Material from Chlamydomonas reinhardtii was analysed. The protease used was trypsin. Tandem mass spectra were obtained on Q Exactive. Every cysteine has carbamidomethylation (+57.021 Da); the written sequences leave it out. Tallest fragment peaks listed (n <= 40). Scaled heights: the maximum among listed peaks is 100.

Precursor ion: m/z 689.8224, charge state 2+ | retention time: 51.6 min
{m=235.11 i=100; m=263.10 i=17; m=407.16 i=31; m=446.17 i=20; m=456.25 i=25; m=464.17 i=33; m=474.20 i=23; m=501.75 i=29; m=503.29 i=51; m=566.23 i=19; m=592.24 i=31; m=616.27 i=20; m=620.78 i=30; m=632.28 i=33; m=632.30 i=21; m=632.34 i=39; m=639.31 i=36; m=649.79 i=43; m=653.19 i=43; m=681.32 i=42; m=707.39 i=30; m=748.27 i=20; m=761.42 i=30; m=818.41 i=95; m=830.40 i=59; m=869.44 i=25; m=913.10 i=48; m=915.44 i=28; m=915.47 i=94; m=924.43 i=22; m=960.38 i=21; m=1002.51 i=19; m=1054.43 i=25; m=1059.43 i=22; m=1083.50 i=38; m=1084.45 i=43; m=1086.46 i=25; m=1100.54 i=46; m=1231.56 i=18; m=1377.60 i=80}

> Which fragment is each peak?
503.29 is y4, 632.34 is y5, 818.41 is y6, 915.47 is y7, 1002.51 is y8, 501.75 is y8^2, 632.30 is y10^2, 263.10 is b2, 464.17 is b4, 446.17 is b4-H2O, 960.38 is b8-NH3, 235.11 is a2, 681.32 is precursor-NH3^2

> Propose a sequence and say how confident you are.
DFNSPWETLNR
Est. probability: 99%